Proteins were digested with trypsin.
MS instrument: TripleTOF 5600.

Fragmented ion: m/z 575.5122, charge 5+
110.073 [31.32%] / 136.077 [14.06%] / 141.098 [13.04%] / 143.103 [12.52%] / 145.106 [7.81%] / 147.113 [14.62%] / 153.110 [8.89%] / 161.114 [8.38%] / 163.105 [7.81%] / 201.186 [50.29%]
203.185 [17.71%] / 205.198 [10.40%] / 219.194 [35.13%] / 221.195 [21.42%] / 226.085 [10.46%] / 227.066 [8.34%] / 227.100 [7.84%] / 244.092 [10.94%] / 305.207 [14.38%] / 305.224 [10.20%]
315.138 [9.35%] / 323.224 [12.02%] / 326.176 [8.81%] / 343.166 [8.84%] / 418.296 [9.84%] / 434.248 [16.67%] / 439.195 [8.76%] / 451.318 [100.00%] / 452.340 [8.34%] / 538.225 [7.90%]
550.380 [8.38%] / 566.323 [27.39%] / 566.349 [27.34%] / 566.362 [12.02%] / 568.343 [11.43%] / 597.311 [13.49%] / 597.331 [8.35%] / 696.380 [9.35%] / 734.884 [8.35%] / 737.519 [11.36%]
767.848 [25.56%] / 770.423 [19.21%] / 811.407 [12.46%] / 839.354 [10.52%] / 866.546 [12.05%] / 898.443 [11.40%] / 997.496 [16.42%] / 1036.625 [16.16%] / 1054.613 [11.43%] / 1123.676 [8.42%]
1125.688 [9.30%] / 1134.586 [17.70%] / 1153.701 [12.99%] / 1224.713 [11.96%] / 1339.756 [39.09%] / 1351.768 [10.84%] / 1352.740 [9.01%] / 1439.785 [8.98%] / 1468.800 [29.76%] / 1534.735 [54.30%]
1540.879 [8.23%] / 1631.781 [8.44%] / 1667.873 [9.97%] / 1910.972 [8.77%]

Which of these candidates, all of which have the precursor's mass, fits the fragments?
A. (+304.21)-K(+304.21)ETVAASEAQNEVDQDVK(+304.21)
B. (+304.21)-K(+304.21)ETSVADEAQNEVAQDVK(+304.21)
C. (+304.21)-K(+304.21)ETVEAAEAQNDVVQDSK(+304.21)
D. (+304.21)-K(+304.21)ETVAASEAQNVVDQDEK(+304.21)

B
Matched b and y ion counts: 4 for A, 10 for B, 3 for C and 3 for D.

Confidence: very high, 99%
Ions assigned:
451.318,y1
550.380,y2
737.519,b1
866.546,b2
1054.613,b4
1153.701,b5
1224.713,b6
1339.756,b7
1468.800,b8
770.423,b9²⁺
1667.873,b10
1910.972,b12
1631.781,y12-H2O
1036.625,b4-H2O
568.343,b5-H2O²⁺